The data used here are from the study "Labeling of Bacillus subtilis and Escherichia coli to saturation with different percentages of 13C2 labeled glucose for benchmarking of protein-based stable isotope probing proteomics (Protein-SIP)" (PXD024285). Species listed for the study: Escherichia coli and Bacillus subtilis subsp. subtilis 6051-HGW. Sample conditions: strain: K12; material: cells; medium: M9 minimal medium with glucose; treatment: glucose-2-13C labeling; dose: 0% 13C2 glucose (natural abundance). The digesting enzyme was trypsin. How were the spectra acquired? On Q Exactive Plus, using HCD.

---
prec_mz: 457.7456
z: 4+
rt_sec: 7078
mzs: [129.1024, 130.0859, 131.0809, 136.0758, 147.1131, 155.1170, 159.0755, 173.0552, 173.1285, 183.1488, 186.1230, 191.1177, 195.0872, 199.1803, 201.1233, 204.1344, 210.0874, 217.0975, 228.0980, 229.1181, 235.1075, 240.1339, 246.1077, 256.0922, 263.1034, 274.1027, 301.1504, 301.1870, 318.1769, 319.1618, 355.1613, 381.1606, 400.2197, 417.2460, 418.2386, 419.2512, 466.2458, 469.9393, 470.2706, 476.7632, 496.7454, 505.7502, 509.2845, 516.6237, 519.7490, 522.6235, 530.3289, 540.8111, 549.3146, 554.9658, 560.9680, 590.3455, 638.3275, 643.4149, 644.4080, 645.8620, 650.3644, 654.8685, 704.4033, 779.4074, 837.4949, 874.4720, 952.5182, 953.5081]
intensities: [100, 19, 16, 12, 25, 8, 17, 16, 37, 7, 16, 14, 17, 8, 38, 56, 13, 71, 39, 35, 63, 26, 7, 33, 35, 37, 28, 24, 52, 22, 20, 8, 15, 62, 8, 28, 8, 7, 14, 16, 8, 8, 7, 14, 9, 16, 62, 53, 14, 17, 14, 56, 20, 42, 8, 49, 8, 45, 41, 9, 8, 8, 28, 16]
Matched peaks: 147.1131 (y1); 204.1344 (y2); 318.1769 (y3); 417.2460 (y4); 530.3289 (y5); 643.4149 (y6); 837.4949 (y8); 419.2512 (y8(2+)); 952.5182 (y9); 476.7632 (y9(2+)); 540.8111 (y10(2+)); 590.3455 (y11(2+)); 654.8685 (y12(2+)); 704.4033 (y13(2+)); 469.9393 (y13(3+)); 522.6235 (y15(3+)); 560.9680 (y16(3+)); 263.1034 (b2); 129.1024 (y1-18); 130.0859 (y1-17); 186.1230 (y2-18); 301.1504 (y3-17); 400.2197 (y4-17); 645.8620 (y12-18(2+)); 235.1075 (a2); 131.0809 (internal-GT-28); 159.0755 (internal-GT); 173.0552 (internal-DG); 173.1285 (internal-TV-28); 195.0872 (internal-GH); 201.1233 (internal-TV); 229.1181 (internal-VE); 256.0922 (internal-DGT-18); 274.1027 (internal-DGT)
First choice: FDGTVEVKDGHLIVNGK [secure, 99%]
Modified residues: none
Precursor mass error: +0.3 ppm
Cleavages seen: 14 of 16